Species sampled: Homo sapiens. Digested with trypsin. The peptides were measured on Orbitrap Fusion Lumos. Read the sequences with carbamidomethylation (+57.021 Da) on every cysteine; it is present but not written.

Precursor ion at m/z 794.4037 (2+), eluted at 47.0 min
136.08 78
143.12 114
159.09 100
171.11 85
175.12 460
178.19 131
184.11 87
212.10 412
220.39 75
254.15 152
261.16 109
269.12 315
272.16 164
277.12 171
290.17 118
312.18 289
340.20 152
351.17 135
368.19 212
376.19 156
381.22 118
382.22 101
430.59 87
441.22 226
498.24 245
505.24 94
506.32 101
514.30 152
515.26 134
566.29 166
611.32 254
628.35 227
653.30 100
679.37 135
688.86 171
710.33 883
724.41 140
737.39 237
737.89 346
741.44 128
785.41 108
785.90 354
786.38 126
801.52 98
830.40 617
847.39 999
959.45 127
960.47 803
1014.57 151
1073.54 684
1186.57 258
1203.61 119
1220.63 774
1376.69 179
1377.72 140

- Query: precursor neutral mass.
  Neutral mass: 1586.793 Da; formula: (m/z − 1.00728) × 2.

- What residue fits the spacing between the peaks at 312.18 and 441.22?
  The gap equals 129.04 and corresponds to glutamate (E), which has a residue mass of 129.04.

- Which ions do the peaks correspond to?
  y1 175.12
a2 184.11
b2 212.10
int PGV 254.15
int FL 261.16
b3 269.12
y2 312.18
b4-NH3 351.17
b4 368.19
y3 441.22
b5-NH3 498.24
int PGVFL 514.30
b5 515.26
b6-NH3 611.32
b6 628.35
y5 653.30
y12++ 688.86
y6 710.33
b7-NH3 724.41
y13++ 737.39
y13++ iso1 737.89
b7 741.44
precursor-H2O++ 785.41
precursor-NH3++ 785.90
y7 847.39
y8 960.47
b10-H2O 1014.57
y9 1073.54
y10-NH3 1203.61
y10 1220.63
y12 1376.69

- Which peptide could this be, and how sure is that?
  NPGVFLIHGPDEHR
Conf.: almost certain
Alternatives: none
Probably co-isolated: AVTELNEPLSNEDR, 2+, precursor 793.88. Ions: b2 171.11, b3 272.16, y7 830.40, y8 959.45, y10 1186.57